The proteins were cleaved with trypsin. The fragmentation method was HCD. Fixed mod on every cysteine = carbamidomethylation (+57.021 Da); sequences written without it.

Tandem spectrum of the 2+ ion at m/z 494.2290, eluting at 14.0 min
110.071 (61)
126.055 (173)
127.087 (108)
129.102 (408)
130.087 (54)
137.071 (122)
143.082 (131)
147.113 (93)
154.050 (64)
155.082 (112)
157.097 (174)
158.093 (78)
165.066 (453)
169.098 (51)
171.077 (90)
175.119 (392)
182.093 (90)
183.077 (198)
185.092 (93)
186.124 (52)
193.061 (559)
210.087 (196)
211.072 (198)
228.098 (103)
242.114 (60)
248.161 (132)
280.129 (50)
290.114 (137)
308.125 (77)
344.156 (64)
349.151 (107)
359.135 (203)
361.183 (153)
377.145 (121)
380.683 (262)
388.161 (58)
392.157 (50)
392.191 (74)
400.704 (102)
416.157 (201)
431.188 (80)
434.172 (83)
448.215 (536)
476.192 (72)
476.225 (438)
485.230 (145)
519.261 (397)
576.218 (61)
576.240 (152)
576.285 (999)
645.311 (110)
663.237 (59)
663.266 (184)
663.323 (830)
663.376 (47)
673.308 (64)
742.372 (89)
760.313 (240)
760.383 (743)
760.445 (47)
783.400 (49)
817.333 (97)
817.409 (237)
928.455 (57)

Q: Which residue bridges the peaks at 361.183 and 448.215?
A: A residue mass of 87.032, that of serine (S), matches the observed gap of 87.032.

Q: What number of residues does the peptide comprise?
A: Residue count: 10.

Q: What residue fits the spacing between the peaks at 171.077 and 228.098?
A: The gap comes to 57.021. The residue that fits is glycine (G), residue mass 57.021.

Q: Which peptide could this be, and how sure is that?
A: (ac)-QGPSGASGER
Confidence: 99%
Competing matches: nothing close

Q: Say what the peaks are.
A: 448.215 [y4] | 175.119 [y1] | 380.683 [y8²⁺] | 211.072 [b2-NH3] | 210.087 [b2-H2O] | 361.183 [y3] | 143.082 [a1] | 228.098 [b2] | 171.077 [b1] | 431.188 [y4-NH3] | 158.093 [y1-NH3] | 308.125 [b3-NH3] | 344.156 [y3-NH3] | 242.114 [internal GPS] | 280.129 [y6-NH3²⁺]

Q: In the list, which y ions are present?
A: y1, y3, y4 and y8.

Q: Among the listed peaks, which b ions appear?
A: b1 and b2.

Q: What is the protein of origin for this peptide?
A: Collagen alpha-1(I) chain (COL1A1, P02452), residues 985 to 994.

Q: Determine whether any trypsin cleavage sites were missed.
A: Count: 0.